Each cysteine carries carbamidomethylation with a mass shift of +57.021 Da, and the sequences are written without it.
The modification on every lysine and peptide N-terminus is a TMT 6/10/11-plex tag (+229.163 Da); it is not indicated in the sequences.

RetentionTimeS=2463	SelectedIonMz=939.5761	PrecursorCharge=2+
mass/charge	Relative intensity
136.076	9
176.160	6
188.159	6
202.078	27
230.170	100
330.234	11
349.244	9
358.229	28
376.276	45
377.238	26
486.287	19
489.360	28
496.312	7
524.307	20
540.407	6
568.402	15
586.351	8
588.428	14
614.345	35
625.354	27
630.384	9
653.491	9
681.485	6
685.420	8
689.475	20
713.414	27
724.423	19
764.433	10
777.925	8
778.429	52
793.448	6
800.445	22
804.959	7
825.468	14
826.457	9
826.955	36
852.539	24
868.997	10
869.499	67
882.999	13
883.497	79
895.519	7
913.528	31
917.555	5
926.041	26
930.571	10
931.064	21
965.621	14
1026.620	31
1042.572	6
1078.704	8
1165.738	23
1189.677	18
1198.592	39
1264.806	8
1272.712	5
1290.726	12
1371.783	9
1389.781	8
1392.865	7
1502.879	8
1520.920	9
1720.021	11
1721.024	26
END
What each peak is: 376.276 (y1 +K), 489.360 (y2 +I), 588.428 (y3 +V), 689.475 (y4 +T), 852.539 (y5 +Y), 965.621 (y6 +L), 1078.704 (y7 +L), 1165.738 (y8 +S), 1264.806 (y9 +V), 1392.865 (y10 +Q), 1520.920 (y11 +Q), 358.229 (b1 +Q), 486.287 (b2 +Q), 614.345 (b3 +Q), 713.414 (b4 +V), 800.445 (b5 +S), 913.528 (b6 +L), 1026.620 (b7 +L), 1189.677 (b8 +Y), 1290.726 (b9 +T), 1389.781 (b10 +V), 1502.879 (b11 +I), 895.519 (b6-18), 1272.712 (b9-18), 1371.783 (b10-18), 330.234 (a1), 586.351 (a3), 685.420 (a4), 930.571 (p-18^2+), 931.064 (p-17^2+), 136.076 (imm(Y)), 230.170 (cleaved tag)
Best match: QQQVSLLYTVIK
Conf.: 99%
Mods: only the fixed ones
Theoretical neutral mass: 1877.1392 Da
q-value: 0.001
Neutral mass: 1877.138 Da
Order not fixed by the main ion series: none

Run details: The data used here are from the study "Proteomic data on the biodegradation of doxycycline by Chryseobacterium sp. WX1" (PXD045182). The analysed material came from Chryseobacterium sp. P567. Experimental condition: strain: WX1; material: cells; time: 24 h; medium: doxycycline degradation medium. Protein cleavage by trypsin. Precursors were fragmented using HCD; instrument: Orbitrap Exploris 480.